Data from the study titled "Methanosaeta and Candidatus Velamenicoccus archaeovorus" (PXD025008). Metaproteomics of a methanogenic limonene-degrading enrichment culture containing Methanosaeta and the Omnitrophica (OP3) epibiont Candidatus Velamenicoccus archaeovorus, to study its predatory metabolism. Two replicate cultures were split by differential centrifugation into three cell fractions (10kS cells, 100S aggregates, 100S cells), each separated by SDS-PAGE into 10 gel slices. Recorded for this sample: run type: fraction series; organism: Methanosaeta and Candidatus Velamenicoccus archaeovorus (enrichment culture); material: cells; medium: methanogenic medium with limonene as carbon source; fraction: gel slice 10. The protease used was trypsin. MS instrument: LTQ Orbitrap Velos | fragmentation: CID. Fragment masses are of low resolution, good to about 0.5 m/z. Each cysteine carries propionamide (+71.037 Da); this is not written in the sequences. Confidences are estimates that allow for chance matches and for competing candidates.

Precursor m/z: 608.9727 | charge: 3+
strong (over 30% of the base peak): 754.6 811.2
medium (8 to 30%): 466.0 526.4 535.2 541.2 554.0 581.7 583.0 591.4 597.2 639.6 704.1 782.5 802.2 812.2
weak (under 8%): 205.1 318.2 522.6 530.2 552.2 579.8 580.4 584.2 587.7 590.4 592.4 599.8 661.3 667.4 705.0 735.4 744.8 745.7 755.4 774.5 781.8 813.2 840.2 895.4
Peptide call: GFLTELIRLDDEEM[+15.9949]K, probability 0.99
Calculated mass: 1823.8975 Da; Error: -0.7 ppm; Matched intensity: 75%; Bond coverage: 11 of 14; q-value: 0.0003; Stretches of unproven order: G1-F2, E12-M14
Interpreted peaks: {"552.2": "y4", "667.4": "y5", "782.5": "y6", "895.4": "y7", "526.4": "y8(2+)", "583.0": "y9(2+)", "639.6": "y10(2+)", "704.1": "y11(2+)", "754.6": "y12(2+)", "811.2": "y13(2+)", "541.2": "y13(3+)", "205.1": "b2", "318.2": "b3", "661.3": "b6", "774.5": "b7", "466.0": "b8(2+)", "522.6": "b9(2+)", "840.2": "b14(2+)", "802.2": "y13-H2O(2+)", "535.2": "y4-NH3 or y13-H2O(3+)"}